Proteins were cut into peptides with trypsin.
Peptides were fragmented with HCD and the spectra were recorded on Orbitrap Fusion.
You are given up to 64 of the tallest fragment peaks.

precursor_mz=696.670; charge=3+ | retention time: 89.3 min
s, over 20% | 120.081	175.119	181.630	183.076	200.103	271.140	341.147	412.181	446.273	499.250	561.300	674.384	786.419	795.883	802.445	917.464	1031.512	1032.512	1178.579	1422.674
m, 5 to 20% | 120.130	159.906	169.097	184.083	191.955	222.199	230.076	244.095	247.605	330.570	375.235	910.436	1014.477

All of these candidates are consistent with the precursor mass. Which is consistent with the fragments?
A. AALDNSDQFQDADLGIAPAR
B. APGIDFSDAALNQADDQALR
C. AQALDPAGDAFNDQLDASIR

The peptide is AQALDPAGDAFNDQLDASIR (C). A count of matched b and y ions gives 1 for A, 2 for B and 13 for C.

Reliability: 99%
Annotation: y5 561.300 | b2 200.103 | imm. F 120.081 | b3 271.140 | y4 446.273 | y6 674.384 | int DPAG 341.147 | b5 499.250 | y7 802.445 | y8 917.464 | y9 1031.512 | b2-NH3 183.076 | y1 175.119 | int PAGDA 412.181 | y10 1178.579 | b10 910.436 | y3 375.235 | int DQ 244.095 | y9-NH3 1014.477 | int PA 169.097 | int ND 230.076